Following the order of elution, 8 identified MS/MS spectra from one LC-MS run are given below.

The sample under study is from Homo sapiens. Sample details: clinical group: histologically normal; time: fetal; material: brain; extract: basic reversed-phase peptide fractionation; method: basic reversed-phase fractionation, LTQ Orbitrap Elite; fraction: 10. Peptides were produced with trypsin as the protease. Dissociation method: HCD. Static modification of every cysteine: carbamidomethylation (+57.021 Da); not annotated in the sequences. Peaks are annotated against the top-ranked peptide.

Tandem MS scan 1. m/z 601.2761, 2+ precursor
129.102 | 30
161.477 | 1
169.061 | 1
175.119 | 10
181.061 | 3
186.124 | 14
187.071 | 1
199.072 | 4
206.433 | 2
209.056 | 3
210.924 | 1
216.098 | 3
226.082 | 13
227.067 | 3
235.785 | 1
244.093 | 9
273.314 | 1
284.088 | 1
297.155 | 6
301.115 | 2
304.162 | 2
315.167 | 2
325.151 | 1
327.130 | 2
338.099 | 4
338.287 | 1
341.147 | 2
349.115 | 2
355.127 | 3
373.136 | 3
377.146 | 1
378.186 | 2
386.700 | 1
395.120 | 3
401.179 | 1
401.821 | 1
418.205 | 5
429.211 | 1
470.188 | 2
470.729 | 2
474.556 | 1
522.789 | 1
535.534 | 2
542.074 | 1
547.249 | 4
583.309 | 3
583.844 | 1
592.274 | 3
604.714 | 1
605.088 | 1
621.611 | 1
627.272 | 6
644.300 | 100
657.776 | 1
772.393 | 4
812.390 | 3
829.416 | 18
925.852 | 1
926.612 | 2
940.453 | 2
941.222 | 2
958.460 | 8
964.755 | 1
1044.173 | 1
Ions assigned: 644.30 -> y5 | 829.42 -> y7 | 186.12 -> internal GK | 226.08 -> b2-H2O | 175.12 -> y1 | 244.09 -> b2 | 958.46 -> y8 | 627.27 -> y5-NH3 | 297.16 -> internal EGK-H2O | 418.21 -> y3 | 772.39 -> y6 | 547.25 -> y4 | 592.27 -> precursor-H2O 2+ | 812.39 -> y7-NH3 | 227.07 -> b2-NH3 | 373.14 -> b3 | 216.10 -> a2 | 355.13 -> b3-H2O | 940.45 -> y8-H2O | 470.73 -> y8-H2O 2+ | 470.19 -> internal PENE | 378.19 -> y6-NH3 2+ | 304.16 -> y2 | 301.12 -> internal NEG | 315.17 -> internal EGK | 341.15 -> internal PEN | 187.07 -> internal EG | 401.18 -> y3-NH3 | 386.70 -> y6 2+ | 169.06 -> internal EG-H2O | 429.21 -> internal NEGK
Call: ENEGKPENER (prob. 0.99)
Formula: C47H76N16O21 | Intensity explained: 73% | From protein: Transcription elongation factor A protein-like 5 (TCEAL5, Q5H9L2) | Protein positions: 7-16 | Organism: Homo sapiens

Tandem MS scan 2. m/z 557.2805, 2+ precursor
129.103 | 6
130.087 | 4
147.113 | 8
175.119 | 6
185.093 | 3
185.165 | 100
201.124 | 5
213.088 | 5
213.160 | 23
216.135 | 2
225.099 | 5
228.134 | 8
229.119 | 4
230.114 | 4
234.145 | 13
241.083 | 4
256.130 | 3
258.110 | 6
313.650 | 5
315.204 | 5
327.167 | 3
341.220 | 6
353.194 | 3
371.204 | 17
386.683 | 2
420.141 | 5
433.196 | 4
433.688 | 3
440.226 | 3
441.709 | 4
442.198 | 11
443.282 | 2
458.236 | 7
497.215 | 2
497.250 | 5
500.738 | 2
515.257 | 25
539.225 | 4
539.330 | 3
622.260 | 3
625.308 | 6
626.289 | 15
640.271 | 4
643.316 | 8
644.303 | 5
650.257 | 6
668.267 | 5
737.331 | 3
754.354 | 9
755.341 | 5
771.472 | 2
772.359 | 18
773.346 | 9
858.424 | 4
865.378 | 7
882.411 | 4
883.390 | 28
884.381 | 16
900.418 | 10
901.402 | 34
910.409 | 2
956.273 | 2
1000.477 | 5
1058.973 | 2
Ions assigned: 185.17 -> a2 | 901.40 -> y8 | 883.39 -> y8-H2O | 515.26 -> y5 | 213.16 -> b2 | 772.36 -> y7 | 371.20 -> y3 | 884.38 -> y8-NH3 | 626.29 -> y6-NH3 | 234.15 -> y2 | 442.20 -> y8-H2O 2+ | 754.35 -> y7-H2O | 643.32 -> y6 | 147.11 -> y1 | 458.24 -> y4 | 258.11 -> internal EQ | 625.31 -> y6-H2O | 129.10 -> y1-H2O | 225.10 -> internal SH | 313.65 -> y6-NH3 2+ | 1000.48 -> y9 | 497.25 -> y5-H2O | 201.12 -> internal VQ(deam)-CO | 229.12 -> internal VQ(deam) | 130.09 -> y1-NH3 | 230.11 -> internal EQ-CO | 353.19 -> y3-H2O | 440.23 -> y4-H2O | 386.68 -> y7 2+ | 216.14 -> y2-H2O | 500.74 -> y9 2+
Call: LVQ(deam)EQGSHSK (prob. 0.90); else LVQEQ(deam)GSHSK (prob. 0.05)
Same sequence; the site is what is uncertain.
Formula: C46H76N14O18 | Intensity explained: 74% | From protein: Myosin-10 (MYH10, P35580) | Protein positions: 553-562 | Organism: Homo sapiens

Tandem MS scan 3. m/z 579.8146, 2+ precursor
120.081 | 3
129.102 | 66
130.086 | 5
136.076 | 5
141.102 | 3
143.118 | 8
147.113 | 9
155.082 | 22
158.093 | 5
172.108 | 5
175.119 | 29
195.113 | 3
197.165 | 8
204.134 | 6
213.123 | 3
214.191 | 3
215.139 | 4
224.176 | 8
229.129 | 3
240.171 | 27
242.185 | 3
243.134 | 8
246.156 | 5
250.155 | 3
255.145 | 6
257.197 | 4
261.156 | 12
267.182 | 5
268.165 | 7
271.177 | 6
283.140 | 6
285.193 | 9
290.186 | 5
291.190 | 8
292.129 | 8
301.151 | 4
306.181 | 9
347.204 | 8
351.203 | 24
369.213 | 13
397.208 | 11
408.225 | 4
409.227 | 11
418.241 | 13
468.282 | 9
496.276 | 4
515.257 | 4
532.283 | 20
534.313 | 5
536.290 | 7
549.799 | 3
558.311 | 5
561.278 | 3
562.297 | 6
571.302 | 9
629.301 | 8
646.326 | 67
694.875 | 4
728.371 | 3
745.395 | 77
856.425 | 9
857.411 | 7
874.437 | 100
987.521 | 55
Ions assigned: 874.44 -> y8 | 745.40 -> y7 | 646.33 -> y6 | 987.52 -> y9 | 175.12 -> y1 | 532.28 -> y5 | 418.24 -> y4 | 397.21 -> b3-NH3 | 856.43 -> y8-H2O | 285.19 -> b2 | 571.30 -> precursor-NH3 2+ | 347.20 -> y3 | 243.13 -> internal IE | 629.30 -> y6-NH3 | 857.41 -> y8-NH3 | 268.17 -> b2-NH3 | 267.18 -> b2-H2O | 246.16 -> y2 | 158.09 -> y1-NH3 | 172.11 -> b1 | 515.26 -> y5-NH3 | 257.20 -> a2 | 496.28 -> b4-NH3 | 215.14 -> internal IE-CO | 229.13 -> y2-NH3 | 728.37 -> y7-NH3
Call: (carb)-KIEVNNATAR (prob. 0.99)
Formula: C47H83N17O17 | Intensity explained: 58%

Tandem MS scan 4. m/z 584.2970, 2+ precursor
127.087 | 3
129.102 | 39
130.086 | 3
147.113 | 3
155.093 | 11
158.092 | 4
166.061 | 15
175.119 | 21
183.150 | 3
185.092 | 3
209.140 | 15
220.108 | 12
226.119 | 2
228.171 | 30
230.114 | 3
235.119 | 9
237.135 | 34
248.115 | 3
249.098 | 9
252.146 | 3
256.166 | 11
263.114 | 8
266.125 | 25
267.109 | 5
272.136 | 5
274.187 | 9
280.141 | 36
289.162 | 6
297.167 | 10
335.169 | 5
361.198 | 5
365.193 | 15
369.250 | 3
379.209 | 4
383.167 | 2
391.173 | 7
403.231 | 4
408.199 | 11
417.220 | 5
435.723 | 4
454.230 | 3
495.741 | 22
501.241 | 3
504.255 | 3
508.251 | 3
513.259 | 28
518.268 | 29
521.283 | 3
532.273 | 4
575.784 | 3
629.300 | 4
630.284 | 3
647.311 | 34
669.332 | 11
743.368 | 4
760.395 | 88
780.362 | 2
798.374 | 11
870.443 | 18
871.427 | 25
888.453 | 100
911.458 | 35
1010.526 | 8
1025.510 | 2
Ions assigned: 888.45 -> y7 | 760.40 -> y6 | 280.14 -> b2 | 647.31 -> y5 | 518.27 -> y4 | 513.26 -> y8 2+ | 266.13 -> internal HQ | 871.43 -> y7-NH3 | 175.12 -> y1 | 870.44 -> y7-H2O | 408.20 -> b3 | 391.17 -> b3-NH3 | 289.16 -> y2 | 417.22 -> y3 | 272.14 -> y2-NH3 | 379.21 -> internal HQL | 629.30 -> y5-H2O | 743.37 -> y6-NH3 | 435.72 -> y7-H2O 2+ | 158.09 -> y1-NH3 | 252.15 -> a2 | 630.28 -> y5-NH3 | 501.24 -> y4-NH3 | 508.25 -> internal HQLE | 504.26 -> b4-NH3 | 230.11 -> internal TQ | 521.28 -> b4 | 575.78 -> precursor-NH3 2+ | 1025.51 -> y8
Call: (carb)-VHQLETQNR (prob. 0.99)
Formula: C47H78N18O17 | Intensity explained: 57% | From protein: Alpha-internexin (INA, Q16352) | Protein positions: 112-120 | Organism: Homo sapiens

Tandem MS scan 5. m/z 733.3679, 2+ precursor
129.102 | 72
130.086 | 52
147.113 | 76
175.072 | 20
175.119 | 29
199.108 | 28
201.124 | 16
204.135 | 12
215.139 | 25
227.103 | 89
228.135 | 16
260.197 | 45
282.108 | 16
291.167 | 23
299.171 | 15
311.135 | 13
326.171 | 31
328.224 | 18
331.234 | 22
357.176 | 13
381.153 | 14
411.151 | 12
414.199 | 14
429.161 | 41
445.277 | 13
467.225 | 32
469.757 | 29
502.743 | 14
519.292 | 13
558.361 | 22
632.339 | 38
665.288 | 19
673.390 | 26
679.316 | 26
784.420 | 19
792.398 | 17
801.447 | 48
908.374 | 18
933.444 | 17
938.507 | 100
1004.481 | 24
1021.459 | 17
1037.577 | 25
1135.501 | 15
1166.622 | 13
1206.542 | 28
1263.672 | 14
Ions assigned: 938.51 -> y8 | 227.10 -> internal PE | 147.11 -> y1 | 129.10 -> y1-H2O | 130.09 -> y1-NH3 | 801.45 -> y7 | 260.20 -> y2 | 429.16 -> b4 | 632.34 -> y11 2+ | 326.17 -> internal PEV | 469.76 -> y8 2+ | 199.11 -> internal PE-CO | 1206.54 -> b11 | 673.39 -> y6 | 1037.58 -> y9 | 558.36 -> y5 | 331.23 -> y3 | 175.07 -> a2 | 784.42 -> y7-NH3 | 665.29 -> b6 | 908.37 -> b8 | 1021.46 -> b9 | 282.11 -> b3-H2O | 228.14 -> internal LN | 1135.50 -> b10 | 299.17 -> internal LNA | 381.15 -> internal HQD | 414.20 -> internal DLNA | 1263.67 -> y11 | 1166.62 -> y10 | 519.29 -> y9 2+ | 357.18 -> internal QDL | 445.28 -> y4 | 411.15 -> b4-H2O
Call: DSPEVHQDLNALK (prob. 0.99)
Formula: C62H100N18O23 | Intensity explained: 80% | From protein: Mediator of RNA polymerase II transcription subunit 9 (MED9, Q9NWA0) | Protein positions: 79-91 | Organism: Homo sapiens

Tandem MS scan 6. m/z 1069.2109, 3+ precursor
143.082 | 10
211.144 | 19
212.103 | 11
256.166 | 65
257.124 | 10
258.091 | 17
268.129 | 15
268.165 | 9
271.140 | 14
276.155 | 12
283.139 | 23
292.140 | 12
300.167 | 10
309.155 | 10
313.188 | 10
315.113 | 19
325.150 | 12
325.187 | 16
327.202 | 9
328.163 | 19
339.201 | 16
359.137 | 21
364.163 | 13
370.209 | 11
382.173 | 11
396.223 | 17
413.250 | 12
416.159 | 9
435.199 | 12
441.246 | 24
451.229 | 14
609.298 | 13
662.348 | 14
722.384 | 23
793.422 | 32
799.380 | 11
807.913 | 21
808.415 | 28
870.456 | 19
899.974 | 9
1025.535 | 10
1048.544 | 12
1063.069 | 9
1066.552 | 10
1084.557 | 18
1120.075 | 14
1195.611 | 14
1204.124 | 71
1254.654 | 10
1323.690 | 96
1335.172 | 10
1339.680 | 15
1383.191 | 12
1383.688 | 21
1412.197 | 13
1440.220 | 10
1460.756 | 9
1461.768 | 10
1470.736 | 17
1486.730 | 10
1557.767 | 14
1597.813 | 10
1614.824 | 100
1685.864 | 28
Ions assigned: 1614.82 -> y15 | 1323.69 -> y12 | 1204.12 -> y25 2+ | 256.17 -> b3 | 808.42 -> y15 2+ 13C | 1685.86 -> y16 | 441.25 -> b6 | 283.14 -> internal AGGP | 1383.69 -> y28 2+ 13C | 359.14 -> internal PCT | 807.91 -> y15 2+ | 211.14 -> internal PL | 870.46 -> y8 | 315.11 -> internal GPC | 258.09 -> internal PC | 339.20 -> internal LAPG | 662.35 -> y12 2+ | 451.23 -> internal PAGGPA | 1120.08 -> y23 2+ | 1195.61 -> y25-NH3 2+ | 413.25 -> a6 | 435.20 -> internal HPAE | 292.14 -> internal PGH | 276.16 -> y2 | 1383.19 -> y28 2+ | 799.38 -> b9 | 212.10 -> internal GGP | 1461.77 -> y13 13C | 1254.65 -> y26 2+ | 1597.81 -> y15-NH3 | 1440.22 -> y30 2+ | 313.19 -> internal ALAG | 143.08 -> b2 | 416.16 -> internal GPCT | 1460.76 -> y13 | 327.20 -> b4 | 1063.07 -> y21 2+ | 899.97 -> y17 2+
Call: AALAGGPCTPAGGPASALAPGHPAERPPLATDEK (prob. 0.90)
Formula: C138H221N41O45S | Intensity explained: 70% | From protein: F-box/LRR-repeat protein 16 (FBXL16, Q8N461) | Protein positions: 67-100 | Organism: Homo sapiens

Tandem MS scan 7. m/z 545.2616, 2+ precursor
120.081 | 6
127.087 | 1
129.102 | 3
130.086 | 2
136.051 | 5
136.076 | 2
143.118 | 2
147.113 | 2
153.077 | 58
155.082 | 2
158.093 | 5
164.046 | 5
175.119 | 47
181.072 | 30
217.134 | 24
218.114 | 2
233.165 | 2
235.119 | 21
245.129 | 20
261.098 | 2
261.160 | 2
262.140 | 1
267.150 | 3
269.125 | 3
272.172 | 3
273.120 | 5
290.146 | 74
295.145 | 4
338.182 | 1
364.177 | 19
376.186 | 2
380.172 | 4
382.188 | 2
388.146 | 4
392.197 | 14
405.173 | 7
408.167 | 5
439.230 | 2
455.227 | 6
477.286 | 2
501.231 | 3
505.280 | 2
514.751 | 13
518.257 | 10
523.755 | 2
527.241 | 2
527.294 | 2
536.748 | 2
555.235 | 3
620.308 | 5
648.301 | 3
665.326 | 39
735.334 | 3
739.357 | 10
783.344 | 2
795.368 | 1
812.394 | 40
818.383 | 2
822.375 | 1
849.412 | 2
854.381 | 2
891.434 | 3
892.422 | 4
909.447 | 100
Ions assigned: 909.45 -> y7 | 290.15 -> y2 | 153.08 -> a1 | 175.12 -> y1 | 812.39 -> y6 | 665.33 -> y5 | 181.07 -> b1 | 217.13 -> internal PF-CO | 245.13 -> internal PF | 392.20 -> internal PFF | 518.26 -> y4 | 405.17 -> y3 | 120.08 -> immonium F | 455.23 -> y7 2+ | 620.31 -> internal PFFLD | 273.12 -> y2-NH3 | 158.09 -> y1-NH3 | 892.42 -> y7-NH3 | 388.15 -> y3-NH3 | 295.15 -> internal FF | 267.15 -> internal FF-CO | 891.43 -> y7-H2O | 648.30 -> y5-NH3 | 735.33 -> internal PFFLDD | 501.23 -> y4-NH3 | 536.75 -> precursor-NH3 2+ | 505.28 -> internal PFFL | 376.19 -> internal FLD | 233.17 -> internal FL-CO | 261.16 -> internal FL | 795.37 -> y6-NH3
Call: (carb)-HPFFLDDR (prob. 0.99)
Formula: C50H68N14O14 | Intensity explained: 80% | From protein: Acid ceramidase (ASAH1, Q13510) | Protein positions: 326-333 | Organism: Homo sapiens

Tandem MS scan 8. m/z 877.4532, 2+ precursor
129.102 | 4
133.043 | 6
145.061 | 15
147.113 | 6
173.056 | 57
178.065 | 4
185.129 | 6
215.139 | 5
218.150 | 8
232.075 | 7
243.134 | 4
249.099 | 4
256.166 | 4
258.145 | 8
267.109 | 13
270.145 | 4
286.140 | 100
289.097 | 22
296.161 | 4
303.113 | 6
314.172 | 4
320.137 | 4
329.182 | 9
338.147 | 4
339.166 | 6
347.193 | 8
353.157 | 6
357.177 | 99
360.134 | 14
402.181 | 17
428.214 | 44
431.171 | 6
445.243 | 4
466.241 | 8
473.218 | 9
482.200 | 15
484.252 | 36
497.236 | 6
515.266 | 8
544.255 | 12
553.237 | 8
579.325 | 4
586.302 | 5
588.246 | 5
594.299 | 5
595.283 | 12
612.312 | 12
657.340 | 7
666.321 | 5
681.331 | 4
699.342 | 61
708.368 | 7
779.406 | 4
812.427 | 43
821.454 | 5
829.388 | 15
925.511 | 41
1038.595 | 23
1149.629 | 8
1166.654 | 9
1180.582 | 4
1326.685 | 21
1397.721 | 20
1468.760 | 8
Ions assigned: 286.14 -> b2 | 357.18 -> b3 | 699.34 -> y6 | 173.06 -> b1 | 428.21 -> b4 | 812.43 -> y7 | 925.51 -> y8 | 484.25 -> y4 | 1038.60 -> y9 | 289.10 -> internal CQ | 1326.69 -> y11 | 1397.72 -> y12 | 402.18 -> internal CQL | 829.39 -> b7 | 482.20 -> internal SQHE | 145.06 -> a1 | 360.13 -> internal ACQ | 267.11 -> internal HE | 612.31 -> y5 | 595.28 -> y5-NH3 | 329.18 -> a3 | 1166.65 -> y10 | 473.22 -> internal ACQL | 218.15 -> y2 | 1468.76 -> y13 | 1149.63 -> y10-NH3 | 347.19 -> y3 | 258.15 -> a2 | 515.27 -> internal CQLL | 466.24 -> y4-H2O | 232.08 -> internal AC | 133.04 -> immonium C(cam) | 185.13 -> internal LA | 353.16 -> internal SQH | 431.17 -> internal AACQ | 339.17 -> b3-H2O | 147.11 -> y1 | 303.11 -> internal AAC | 588.25 -> b5 | 594.30 -> y5-H2O | 338.15 -> internal HEA | 129.10 -> y1-H2O | 681.33 -> y6-H2O | 256.17 -> internal LAA | 320.14 -> internal HEA-H2O | 249.10 -> internal HE-H2O
Call: (carb)-ELAACQLLISQHEAK (prob. 0.99)
Formula: C74H124N22O25S | Intensity explained: 90% | From protein: Kinesin heavy chain isoform 5C (KIF5C, O60282) | Protein positions: 625-639 | Organism: Homo sapiens